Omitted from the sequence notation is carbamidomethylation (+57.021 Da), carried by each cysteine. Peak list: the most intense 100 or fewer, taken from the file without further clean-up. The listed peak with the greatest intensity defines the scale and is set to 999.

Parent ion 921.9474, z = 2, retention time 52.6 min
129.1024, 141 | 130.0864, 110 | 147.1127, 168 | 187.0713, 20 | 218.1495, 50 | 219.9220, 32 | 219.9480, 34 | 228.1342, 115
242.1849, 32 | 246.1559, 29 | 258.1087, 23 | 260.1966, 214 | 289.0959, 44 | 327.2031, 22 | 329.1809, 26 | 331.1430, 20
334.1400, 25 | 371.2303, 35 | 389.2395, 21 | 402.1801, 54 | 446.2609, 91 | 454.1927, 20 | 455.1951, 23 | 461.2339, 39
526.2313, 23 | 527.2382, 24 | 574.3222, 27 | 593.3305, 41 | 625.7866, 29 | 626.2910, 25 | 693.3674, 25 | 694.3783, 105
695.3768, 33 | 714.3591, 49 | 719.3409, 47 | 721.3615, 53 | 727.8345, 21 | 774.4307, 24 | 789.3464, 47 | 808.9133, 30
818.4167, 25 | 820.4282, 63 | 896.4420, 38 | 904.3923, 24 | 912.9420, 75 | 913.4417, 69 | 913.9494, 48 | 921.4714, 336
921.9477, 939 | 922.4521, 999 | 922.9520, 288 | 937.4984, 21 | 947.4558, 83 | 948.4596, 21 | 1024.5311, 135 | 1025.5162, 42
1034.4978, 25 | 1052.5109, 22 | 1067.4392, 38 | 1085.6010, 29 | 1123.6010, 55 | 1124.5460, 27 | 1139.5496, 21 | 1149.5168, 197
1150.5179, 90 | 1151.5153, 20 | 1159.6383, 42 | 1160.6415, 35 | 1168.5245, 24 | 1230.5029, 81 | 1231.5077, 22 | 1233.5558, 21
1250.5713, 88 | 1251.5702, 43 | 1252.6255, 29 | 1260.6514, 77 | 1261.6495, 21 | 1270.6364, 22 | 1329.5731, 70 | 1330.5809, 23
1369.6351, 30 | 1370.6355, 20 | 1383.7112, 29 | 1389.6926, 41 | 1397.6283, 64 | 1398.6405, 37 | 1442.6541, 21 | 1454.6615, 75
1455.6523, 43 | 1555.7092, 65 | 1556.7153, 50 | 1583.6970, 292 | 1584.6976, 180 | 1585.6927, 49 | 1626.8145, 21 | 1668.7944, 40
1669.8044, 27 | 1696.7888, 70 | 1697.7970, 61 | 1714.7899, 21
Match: ASQEFRVESDTFGELK, secure, 99%
Formula: C80H123N21O29
Mass error: +0.4 ppm
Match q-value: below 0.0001
Protein: fumarate hydratase (Fum1, Q8SXM1)
Protein positions: 30-45
Protein's organism: Drosophila melanogaster
Neutral mass: 1841.880 Da
Order taken from the database: A1-E4, F5-R6
Ion assignments: y1 (147.1127), y2 (260.1966), y3 (389.2395), y4 (446.2609), y5 (593.3305), y6 (694.3783), y8 (896.4420), y10 (1124.5460), y12 2+ (714.3591), b6 (719.3409), b7 (818.4167), b8 (947.4558), b9 (1034.4978), b10 (1149.5168), b11 (1250.5713), b11 2+ (625.7866), b12 (1397.6283), b13 (1454.6615), b13 2+ (727.8345), b14 (1583.6970), b15 (1696.7888), y1-H2O (129.1024), y1-NH3 (130.0864), y2-H2O (242.1849), y3-H2O (371.2303), a12 (1369.6351), a14 (1555.7092), a15 (1668.7944), p-H2O 2+ (912.9420), p 2+ (921.9477), internal GE (187.0713), internal QE (258.1087), internal FGE (334.1400), b11 2+ isotope (626.2910), y6 isotope (695.3768), p-H2O 2+ isotope (913.4417), p-H2O 2+ 2nd isotope (913.9494), p 2+ isotope (922.4521), p 2+ 2nd isotope (922.9520), b8 isotope (948.4596), b10 isotope (1150.5179), b10 2nd isotope (1151.5153), b11 isotope (1251.5702), a12 isotope (1370.6355), b12 isotope (1398.6405), b13 isotope (1455.6523), a14 isotope (1556.7153), b14 isotope (1584.6976), b14 2nd isotope (1585.6927), a15 isotope (1669.8044), b15 isotope (1697.7970)
Likely interfering peptide: LCGAIVYYDGQQDDAR, charge 2, m/z 922.42; its peaks: y2 (246.1559), b3 (331.1430), b4 (402.1801), y7 (789.3464), y9 (1067.4392), y10 (1230.5029), y11 (1329.5731), y12 (1442.6541)

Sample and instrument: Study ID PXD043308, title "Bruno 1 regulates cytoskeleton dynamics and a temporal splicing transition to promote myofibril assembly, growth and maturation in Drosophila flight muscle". The sample derives from Drosophila melanogaster. Sample conditions: material: flight muscle. Protein cleavage by trypsin. Which instrument and fragmentation? Q Exactive HF and HCD.